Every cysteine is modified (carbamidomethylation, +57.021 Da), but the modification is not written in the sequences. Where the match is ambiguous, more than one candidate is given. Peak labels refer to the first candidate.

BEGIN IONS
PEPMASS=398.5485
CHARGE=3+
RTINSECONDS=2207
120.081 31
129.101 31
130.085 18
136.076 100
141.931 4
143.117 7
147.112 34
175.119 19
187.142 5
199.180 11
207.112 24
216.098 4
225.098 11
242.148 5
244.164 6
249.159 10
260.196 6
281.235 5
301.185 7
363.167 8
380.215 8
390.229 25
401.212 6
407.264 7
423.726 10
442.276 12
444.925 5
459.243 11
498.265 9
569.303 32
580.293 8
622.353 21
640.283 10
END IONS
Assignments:
m/z 147.112: y1
m/z 260.196: y2
m/z 407.264: y3
m/z 622.353: y5
m/z 423.726: y7^2
m/z 459.243: y8^2
m/z 129.101: y1-H2O
m/z 130.085: y1-NH3
m/z 249.159: a2
m/z 216.098: int SQ
m/z 225.098: int SH
m/z 363.167: int SQF
m/z 120.081: immonium F
m/z 136.076: immonium Y
Proposed sequence: LYASHSQFIK
Confidence: very strong
Calculated mass: 1192.6241 Da; Precursor error: -0.3 ppm; Explained intensity: 59%; Bonds covered: 6 of 9; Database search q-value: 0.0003; Protein match: ADP-ribose pyrophosphatase, mitochondrial (Nudt9, Q8BVU5); Protein positions: 320-329; Organism: Mus musculus; Neutral mass: 1192.624 Da; Order not shown by the fragments: L1-Y2, S4-H5, S6-Q7

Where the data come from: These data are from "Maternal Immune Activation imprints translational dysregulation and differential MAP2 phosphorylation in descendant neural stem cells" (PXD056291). Sampled organism(s): Mus musculus. Experimental condition: material: neural stem cell line from fetal forebrain. enzyme=trypsin. Which instrument? Q Exactive.